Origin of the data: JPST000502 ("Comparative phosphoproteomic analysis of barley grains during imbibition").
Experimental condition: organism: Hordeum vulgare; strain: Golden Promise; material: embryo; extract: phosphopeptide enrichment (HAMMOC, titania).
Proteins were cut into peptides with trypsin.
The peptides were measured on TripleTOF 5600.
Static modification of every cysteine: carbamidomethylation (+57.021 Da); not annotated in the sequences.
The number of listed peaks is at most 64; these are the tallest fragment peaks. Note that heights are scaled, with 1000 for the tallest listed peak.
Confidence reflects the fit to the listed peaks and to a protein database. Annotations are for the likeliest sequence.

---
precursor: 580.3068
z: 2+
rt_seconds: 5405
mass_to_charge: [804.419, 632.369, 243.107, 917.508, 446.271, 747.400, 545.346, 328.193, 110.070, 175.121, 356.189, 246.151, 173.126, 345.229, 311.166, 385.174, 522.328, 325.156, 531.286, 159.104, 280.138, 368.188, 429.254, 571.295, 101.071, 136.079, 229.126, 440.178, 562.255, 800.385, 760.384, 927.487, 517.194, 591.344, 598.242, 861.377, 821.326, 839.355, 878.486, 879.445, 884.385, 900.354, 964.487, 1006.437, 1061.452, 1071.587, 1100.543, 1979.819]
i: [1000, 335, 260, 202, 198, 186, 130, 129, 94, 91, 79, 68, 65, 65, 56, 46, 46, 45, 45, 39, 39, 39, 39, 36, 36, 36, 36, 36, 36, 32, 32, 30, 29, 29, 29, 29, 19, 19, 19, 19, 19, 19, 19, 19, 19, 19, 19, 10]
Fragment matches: y1 +R 175.121 | y3 +VA 345.229 | y4 +T 446.271 | y5 +V 545.346 | y6 +S 632.369 | y7 +D 747.400 | y8 +G 804.419 | y9 +L 917.508 | b3 +AGN 243.107 | b4 +L 356.189 | y2-NH3 229.126 | y3-NH3 328.193 | b7-NH3 598.242 | a2 101.071 | precursor-H2O++ 571.295
Suggested sequence: AGNLGDSVTVAR, probability 99%
Modified residues: none
Share of listed intensity explained: 71%
Cleavages seen: 8 of 11
Order taken from the database: A1-N3, V10-A11